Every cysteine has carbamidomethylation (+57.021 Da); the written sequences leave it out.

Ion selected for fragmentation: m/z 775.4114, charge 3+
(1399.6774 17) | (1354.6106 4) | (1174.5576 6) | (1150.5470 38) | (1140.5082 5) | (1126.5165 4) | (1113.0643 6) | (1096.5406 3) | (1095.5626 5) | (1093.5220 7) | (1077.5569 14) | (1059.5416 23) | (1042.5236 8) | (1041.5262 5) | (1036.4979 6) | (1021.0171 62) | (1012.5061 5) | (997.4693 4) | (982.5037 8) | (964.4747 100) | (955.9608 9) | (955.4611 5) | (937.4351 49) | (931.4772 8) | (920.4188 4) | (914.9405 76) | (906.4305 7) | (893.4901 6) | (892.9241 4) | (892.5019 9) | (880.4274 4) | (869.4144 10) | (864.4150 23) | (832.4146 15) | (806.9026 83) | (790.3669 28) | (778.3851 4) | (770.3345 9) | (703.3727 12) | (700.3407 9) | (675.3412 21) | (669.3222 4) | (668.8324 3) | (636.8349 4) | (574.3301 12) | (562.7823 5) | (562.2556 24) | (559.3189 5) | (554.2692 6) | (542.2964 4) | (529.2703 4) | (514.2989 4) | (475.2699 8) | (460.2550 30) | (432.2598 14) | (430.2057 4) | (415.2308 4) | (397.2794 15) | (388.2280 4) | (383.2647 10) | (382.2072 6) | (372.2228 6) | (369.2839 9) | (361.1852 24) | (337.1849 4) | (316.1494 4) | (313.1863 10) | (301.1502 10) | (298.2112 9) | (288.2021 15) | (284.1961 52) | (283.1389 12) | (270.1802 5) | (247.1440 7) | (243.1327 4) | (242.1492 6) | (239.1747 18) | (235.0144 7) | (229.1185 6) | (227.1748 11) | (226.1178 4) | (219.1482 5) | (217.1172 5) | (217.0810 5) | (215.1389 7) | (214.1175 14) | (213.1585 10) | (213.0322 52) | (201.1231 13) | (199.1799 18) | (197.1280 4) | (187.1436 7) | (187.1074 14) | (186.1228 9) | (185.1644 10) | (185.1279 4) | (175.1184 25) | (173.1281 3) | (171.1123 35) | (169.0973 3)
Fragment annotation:
| m/z | ion |
|---|---|
| 964.4747 | y18 2+ |
| 806.9026 | y15 2+ |
| 914.9405 | y17 2+ |
| 1021.0171 | y19 2+ |
| 284.1961 | b3 |
| 171.1123 | b2 |
| 175.1184 | y1 |
| 1059.5416 | y10 |
| 864.4150 | y16 2+ |
| 199.1799 | int(II-CO) |
| 1399.6774 | y13 |
| 832.4146 | y8 |
| 397.2794 | b4 |
| 1077.5569 | y20 2+ |
| 187.1074 | int(VS) |
| 214.1175 | int(AAA) |
| 201.1231 | int(VT) |
| 574.3301 | y6 |
| 703.3727 | y7 |
| 227.1748 | int(II) |
| 301.1502 | int(SAAA) |
| 185.1644 | int(IV-CO) |
| 213.1585 | int(IV) |
| 700.3407 | y13 2+ |
| 369.2839 | a4 |
| 298.2112 | int(AII) |
| 955.9608 | y18-NH3 2+ |
| 931.4772 | y9 |
| 1042.5236 | y10-NH3 |
| 906.4305 | y17-NH3 2+ |
| 229.1185 | int(VE) |
| 1174.5576 | y11 |
| 955.4611 | y18-H2O 2+ |
| 217.0810 | int(TD) |
| 1041.5262 | y10-H2O |
| 1012.5061 | y19-NH3 2+ |
| 185.1279 | int(AI) |
| 430.2057 | int(TDGR) |
| 226.1178 | int(PQ) |
| 316.1494 | int(VTD) |
| 388.2280 | y4 |
| 778.3851 | y14 2+ |
| 173.1281 | int(VT-CO) |
| 169.0973 | int(VS-H2O) |
Best candidate: VAIIVTDGRPQDQVEEVSAAAR
Posterior probability: 0.99
Modified residues: none
Formula: C98H166N30O35
Theoretical neutral mass: 2323.2132 Da
Matched intensity: 58%
Backbone bonds with an ion: 16 of 21
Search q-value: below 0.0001
Organism: Danio rerio
Measured neutral mass: 2323.212 Da
Residues whose order the peaks leave open: V1-A2, P10-Q11, V17-S18

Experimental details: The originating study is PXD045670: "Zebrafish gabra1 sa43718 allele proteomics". This sample is of Danio rerio origin. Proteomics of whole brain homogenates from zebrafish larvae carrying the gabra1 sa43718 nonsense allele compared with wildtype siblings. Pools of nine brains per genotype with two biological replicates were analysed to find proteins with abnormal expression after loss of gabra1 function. Conditions of this sample: material: whole brain homogenate. enzyme=trypsin. For these measurements the instrument was Q Exactive.